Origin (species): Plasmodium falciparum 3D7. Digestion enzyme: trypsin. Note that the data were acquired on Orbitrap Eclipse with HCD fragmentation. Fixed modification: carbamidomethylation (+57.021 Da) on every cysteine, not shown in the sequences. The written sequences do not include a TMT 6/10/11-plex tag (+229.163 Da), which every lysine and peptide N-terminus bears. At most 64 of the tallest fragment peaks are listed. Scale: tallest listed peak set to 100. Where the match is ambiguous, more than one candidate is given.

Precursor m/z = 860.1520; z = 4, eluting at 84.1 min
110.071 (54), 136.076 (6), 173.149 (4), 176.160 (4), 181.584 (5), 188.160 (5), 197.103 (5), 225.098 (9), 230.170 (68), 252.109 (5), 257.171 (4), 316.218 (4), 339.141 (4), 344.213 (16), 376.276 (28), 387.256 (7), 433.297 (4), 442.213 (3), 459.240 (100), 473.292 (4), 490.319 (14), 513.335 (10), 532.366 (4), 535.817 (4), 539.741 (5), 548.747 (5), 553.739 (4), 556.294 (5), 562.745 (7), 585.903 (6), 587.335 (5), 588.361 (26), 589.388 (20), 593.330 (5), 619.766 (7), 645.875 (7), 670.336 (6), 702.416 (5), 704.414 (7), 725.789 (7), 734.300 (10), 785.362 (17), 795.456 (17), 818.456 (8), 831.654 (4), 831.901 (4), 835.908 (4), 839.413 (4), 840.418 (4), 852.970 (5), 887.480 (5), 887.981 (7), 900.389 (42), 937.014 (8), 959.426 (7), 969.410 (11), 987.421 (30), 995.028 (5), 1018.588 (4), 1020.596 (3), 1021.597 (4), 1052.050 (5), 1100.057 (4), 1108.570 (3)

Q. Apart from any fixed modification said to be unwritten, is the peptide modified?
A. Yes, it bears phosphorylation on S13.

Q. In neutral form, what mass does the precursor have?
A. 3436.579 Da, from (m/z − 1.00728) × 4.

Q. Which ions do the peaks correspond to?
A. 110.07 imm(H); 197.10 internal SH-CO; 225.10 internal SH; 230.17 whole tag; 252.11 internal HN; 316.22 a(1); 339.14 internal SHN; 344.21 b(1); 376.28 y(1); 442.21 b(2)-NH3; 459.24 b(2); 473.29 y(2)-NH3; 490.32 y(2); 553.74 b(8)-H2O++; 556.29 b(3); 562.75 b(8)++; 587.34 internal DKN; 588.36 y(6)++; 589.39 y(3); 619.77 b(9)++; 645.88 y(7)++; 670.34 b(4); 702.42 y(8)++; 704.41 y(4); 725.79 b(11)-NH3++; 734.30 b(11)++; 785.36 b(5); 795.46 y(9)++; 818.46 y(5); 852.97 y(10)++; 887.48 y(11)-H3PO4++; 887.98 y(11)-H3PO4++ isotope; 900.39 b(6); 937.01 y(12)-H3PO4++; 959.43 a(7); 969.41 b(7)-H2O; 987.42 b(7); 1108.57 y(15)-H3PO4++

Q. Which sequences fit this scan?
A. NDPNDDSHNNDVS(+79.97)DWIDKNDVNK
Conf.: 99%

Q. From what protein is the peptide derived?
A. RNA-binding protein, putative (PF3D7_0723900, Q8IBL4), residues 796 to 818.